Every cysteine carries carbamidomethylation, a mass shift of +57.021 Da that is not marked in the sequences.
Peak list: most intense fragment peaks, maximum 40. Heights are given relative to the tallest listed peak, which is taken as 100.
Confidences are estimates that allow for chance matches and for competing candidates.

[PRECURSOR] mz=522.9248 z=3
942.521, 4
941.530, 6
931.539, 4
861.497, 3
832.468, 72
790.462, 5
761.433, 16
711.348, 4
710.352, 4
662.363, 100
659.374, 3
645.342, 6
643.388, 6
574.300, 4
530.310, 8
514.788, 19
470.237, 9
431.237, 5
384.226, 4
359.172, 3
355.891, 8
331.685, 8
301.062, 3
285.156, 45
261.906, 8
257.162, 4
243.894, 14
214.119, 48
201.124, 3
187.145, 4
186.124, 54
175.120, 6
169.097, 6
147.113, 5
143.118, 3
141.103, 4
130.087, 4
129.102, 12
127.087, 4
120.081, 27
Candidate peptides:
* FCIKEEFTHVEK [60%]
Precursor neutral mass: 1565.753 Da
Ions assigned: 147.113 -> y1 +K; 710.352 -> y11++; 129.102 -> y1-H2O; 130.087 -> y1-NH3; 120.081 -> immonium F

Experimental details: Digested with trypsin. The peptide ions were fragmented by HCD; the mass spectrometer was LTQ Orbitrap Elite.